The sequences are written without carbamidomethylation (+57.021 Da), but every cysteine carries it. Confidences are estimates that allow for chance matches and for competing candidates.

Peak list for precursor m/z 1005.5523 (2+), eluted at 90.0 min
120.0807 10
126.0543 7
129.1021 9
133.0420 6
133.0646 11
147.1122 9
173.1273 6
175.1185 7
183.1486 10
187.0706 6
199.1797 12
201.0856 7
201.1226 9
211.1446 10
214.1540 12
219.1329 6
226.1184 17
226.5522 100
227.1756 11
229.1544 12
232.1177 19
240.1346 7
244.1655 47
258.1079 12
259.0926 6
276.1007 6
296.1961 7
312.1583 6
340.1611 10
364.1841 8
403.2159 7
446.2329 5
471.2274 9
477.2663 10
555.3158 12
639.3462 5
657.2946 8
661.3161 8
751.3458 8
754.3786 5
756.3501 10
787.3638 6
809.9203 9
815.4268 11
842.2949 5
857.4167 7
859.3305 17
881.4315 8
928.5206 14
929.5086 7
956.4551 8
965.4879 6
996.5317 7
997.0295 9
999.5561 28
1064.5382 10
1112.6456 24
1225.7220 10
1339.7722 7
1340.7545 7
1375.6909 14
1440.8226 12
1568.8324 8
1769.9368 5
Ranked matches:
- QIAEQTNLLALNAAIEAAR (confident)
Modified residues: none
Calculated mass: 2009.0906 Da
Explained intensity: 21%
Bond coverage: 9 of 18
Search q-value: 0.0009
Protein: Methyl-accepting chemotaxis protein (CBS1_04290, A0ABX5QRQ1)
Precursor neutral mass: 2009.090 Da
Order taken from the database: Q1-Q5, N12-I15, E16-A18
Assigned peaks: y1 175.1185 | a2 214.1540 | y4 446.2329 | y8 815.4268 | b8-NH3 881.4315 | y9 928.5206 | p-H2O++ 996.5317 | p-NH3++ 997.0295 | y10 999.5561 | y11 1112.6456 | y12 1225.7220 | y13 1339.7722 | y14 1440.8226

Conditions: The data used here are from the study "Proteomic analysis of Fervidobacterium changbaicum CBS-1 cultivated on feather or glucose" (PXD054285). Sample organism: Fervidobacterium changbaicum. The proteins had been digested by trypsin. Instrument for these spectra: Orbitrap Exploris 480.